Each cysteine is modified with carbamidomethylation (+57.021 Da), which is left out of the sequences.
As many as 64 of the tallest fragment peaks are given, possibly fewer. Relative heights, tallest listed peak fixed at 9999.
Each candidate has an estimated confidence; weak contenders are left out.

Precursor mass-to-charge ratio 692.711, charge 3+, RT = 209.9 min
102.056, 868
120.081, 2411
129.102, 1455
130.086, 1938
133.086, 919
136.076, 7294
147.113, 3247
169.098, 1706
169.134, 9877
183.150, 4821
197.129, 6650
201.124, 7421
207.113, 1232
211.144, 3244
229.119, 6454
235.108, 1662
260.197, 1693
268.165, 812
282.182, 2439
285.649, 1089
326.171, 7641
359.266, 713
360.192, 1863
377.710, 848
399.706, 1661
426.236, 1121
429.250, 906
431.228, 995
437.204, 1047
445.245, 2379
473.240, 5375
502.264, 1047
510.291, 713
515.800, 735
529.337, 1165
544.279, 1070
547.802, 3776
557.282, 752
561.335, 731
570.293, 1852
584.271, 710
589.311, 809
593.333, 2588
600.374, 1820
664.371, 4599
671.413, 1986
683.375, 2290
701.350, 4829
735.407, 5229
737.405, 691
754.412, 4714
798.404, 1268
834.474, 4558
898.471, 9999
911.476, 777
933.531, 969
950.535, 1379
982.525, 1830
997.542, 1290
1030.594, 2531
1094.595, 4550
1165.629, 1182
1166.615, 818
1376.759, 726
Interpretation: VEPIDFPIAPVYAASM[Oxidation]VLK, probability 0.99
PTMs: oxidation on M16 | Bond coverage: 14 of 18 | From protein: Acetyl-CoA acetyltransferase, mitochondrial (ACAT1, P24752) | Protein's organism: Homo sapiens | Neutral mass: 2075.111 Da | Stretches of unproven order: V1-E2, I4-F6, S15-M16
Ions assigned: imm. E = 102.056 | imm. F = 120.081 | y1-H2O = 129.102 | y1-NH3 = 130.086 | imm. Y = 136.076 | y1 = 147.113 | internal-AP = 169.098 | internal-PV-CO = 169.134 | internal-PI-CO = 183.150 | internal-PV = 197.129 | a2 = 201.124 | internal-YA-CO = 207.113 | internal-PI = 211.144 | b2 = 229.119 | internal-YA = 235.108 | y2 = 260.197 | internal-APV = 268.165 | internal-PIA = 282.182 | b3 = 326.171 | y3 = 359.266 | internal-PVY = 360.192 | internal-FPIA = 429.250 | internal-APVY = 431.228 | internal-PIDF = 473.240 | internal-PVYAA = 502.264 | y10-CH4SO(2+) = 515.800 | y5-CH4SO = 529.337 | y10(2+) = 547.802 | internal-PIDFP = 570.293 | y5 = 593.333 | y6-CH4SO = 600.374 | y6 = 664.371 | y7-CH4SO = 671.413 | internal-PIDFPI = 683.375 | b6 = 701.350 | y7 = 735.407 | b7 = 798.404 | y8-CH4SO = 834.474 | y8 = 898.471 | b9 = 982.525 | y9 = 997.542 | y10-CH4SO = 1030.594 | y10 = 1094.595 | y11 = 1165.629

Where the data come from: The sample was sourced from Homo sapiens. Experimental condition: method: Q Exactive, LC-MS/MS. MS2 fragmentation method: HCD.